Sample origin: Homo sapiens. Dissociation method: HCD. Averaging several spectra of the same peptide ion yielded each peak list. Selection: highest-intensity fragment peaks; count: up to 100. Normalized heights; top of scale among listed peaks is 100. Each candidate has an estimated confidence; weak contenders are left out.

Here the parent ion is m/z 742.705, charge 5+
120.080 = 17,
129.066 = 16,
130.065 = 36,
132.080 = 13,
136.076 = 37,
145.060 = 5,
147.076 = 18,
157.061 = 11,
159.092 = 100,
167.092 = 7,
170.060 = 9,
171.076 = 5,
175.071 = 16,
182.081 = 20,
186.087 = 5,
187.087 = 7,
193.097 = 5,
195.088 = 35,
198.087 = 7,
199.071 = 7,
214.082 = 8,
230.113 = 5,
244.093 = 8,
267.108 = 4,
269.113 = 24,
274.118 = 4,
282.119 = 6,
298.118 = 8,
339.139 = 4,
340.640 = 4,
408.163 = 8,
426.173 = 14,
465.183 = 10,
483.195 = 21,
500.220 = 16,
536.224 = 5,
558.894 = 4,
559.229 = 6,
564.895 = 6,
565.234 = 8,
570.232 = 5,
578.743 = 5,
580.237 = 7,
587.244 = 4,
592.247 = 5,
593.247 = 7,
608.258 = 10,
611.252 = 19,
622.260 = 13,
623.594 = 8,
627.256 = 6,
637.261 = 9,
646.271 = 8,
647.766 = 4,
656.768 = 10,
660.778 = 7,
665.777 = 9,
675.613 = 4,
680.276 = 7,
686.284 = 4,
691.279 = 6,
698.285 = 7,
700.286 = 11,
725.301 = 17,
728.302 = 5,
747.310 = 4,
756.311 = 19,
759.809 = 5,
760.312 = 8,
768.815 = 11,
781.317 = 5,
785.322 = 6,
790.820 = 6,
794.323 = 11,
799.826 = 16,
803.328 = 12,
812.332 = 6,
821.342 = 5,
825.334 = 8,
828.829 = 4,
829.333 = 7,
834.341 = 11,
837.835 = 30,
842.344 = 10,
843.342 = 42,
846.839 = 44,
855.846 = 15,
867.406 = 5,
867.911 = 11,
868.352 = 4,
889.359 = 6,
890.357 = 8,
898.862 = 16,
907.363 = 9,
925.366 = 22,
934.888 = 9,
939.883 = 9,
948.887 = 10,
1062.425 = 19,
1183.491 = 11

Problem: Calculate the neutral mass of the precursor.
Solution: The value is 3708.489 Da, the product of (m/z − 1.00728) and 5.

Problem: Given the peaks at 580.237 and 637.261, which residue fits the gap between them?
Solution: They sit 57.024 apart, and that matches glycine (G) (residue mass 57.021).

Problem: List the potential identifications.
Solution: {"HGSGSGQSSGFGHHESSSWQSSGYTQHGSGSGHSSSY": "near certain"}

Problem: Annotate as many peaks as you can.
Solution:
y1: 182.081
y2: 269.113
y5: 580.237
y6: 637.261
y8: 781.317
y9: 868.352
y10: 925.366
y11: 1062.425
y13^2: 646.271
y15^2: 756.311
y16^2: 799.826
y17^2: 843.342
b2: 195.088
b3: 282.119
b4: 339.139
b5: 426.173
b6: 483.195
b7: 611.252
b8: 698.285
b9: 785.322
b10: 842.344
b13: 1183.491
b13^2: 592.247
b14^2: 660.778
b15^2: 725.301
b16^2: 768.815
b17^2: 812.332
b18^2: 855.846
b19^2: 948.887
b20^3: 675.613
y15-18^2: 747.310
y16-18^2: 790.820
y17-18^2: 834.341
y18-17^2: 898.862
b5-18: 408.163
b6-18: 465.183
b7-18: 593.247
b8-18: 680.276
b8-18^2: 340.640
b16-18^2: 759.809
b17-18^2: 803.328
b18-18^2: 846.839
b19-18^2: 939.883
a2: 167.092
int. GS: 145.060
int. SS-28: 147.076
int. SS-18: 157.061
int. SS: 175.071
int. GQ: 186.087
int. TQ: 230.113
int. HE: 267.108
int. SW: 274.118
immonium F: 120.080
immonium Y: 136.076
immonium W: 159.092
b16-18^2+i: 760.312

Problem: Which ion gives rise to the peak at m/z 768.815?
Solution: The ion observed at m/z 768.815 is b16^2. It represents the first 16 residues (HGSGSGQSSGFGHHES), charge 2+.

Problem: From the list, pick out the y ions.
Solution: y1, y2, y5, y6, y8, y9, y10, y11, y13, y15, y16 and y17.

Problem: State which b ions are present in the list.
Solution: b2, b3, b4, b5, b6, b7, b8, b9, b10, b13, b14, b15, b16, b17, b18, b19 and b20.

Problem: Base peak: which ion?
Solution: That peak, m/z 159.092, is immonium W: the immonium ion of tryptophan.